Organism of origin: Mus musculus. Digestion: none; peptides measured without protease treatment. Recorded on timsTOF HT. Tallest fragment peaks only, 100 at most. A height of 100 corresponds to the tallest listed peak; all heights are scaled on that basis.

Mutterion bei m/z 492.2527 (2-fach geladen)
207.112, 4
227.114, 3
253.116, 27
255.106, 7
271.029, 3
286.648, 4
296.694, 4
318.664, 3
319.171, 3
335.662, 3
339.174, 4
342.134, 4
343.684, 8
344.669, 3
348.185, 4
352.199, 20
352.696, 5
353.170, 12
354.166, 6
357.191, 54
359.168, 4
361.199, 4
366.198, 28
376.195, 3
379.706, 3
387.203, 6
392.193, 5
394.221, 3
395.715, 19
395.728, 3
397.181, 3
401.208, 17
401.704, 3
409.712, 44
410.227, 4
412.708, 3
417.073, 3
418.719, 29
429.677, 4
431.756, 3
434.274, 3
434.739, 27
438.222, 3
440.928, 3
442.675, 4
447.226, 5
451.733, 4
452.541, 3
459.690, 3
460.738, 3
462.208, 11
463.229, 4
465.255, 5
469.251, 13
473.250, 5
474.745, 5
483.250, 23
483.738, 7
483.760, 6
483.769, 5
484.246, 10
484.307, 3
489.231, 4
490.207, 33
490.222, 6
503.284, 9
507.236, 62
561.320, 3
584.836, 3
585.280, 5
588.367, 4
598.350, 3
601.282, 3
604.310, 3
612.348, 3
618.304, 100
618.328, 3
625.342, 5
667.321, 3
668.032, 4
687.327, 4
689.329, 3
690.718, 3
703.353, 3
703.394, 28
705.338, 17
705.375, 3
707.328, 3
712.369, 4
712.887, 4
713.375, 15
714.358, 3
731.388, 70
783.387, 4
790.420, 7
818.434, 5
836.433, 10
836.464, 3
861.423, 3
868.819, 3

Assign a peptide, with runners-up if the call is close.
DRSMKLSF, 0.99

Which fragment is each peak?
y2 253.116, y3 366.198, y5 625.342, y6 712.369, y7^2 434.739, b3 359.168, b4 490.207, b5 618.304, b6 731.388, b7^2 409.712, b2-NH3 255.106, b5-NH3 601.282, b6-H2O 713.375, b6-NH3 714.358, b6-H2O^2 357.191, a6 703.394, precursor-H2O^2 483.250, precursor-NH3^2 483.738

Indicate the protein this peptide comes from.
Chromogranin-A (Chga, P26339), residues 381 to 388.

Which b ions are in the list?
b3, b4, b5, b6 and b7.

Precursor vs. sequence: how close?
Theory gives m/z 492.2526; the error is then +0.2 ppm.

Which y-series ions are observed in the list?
y2, y3, y5, y6 and y7.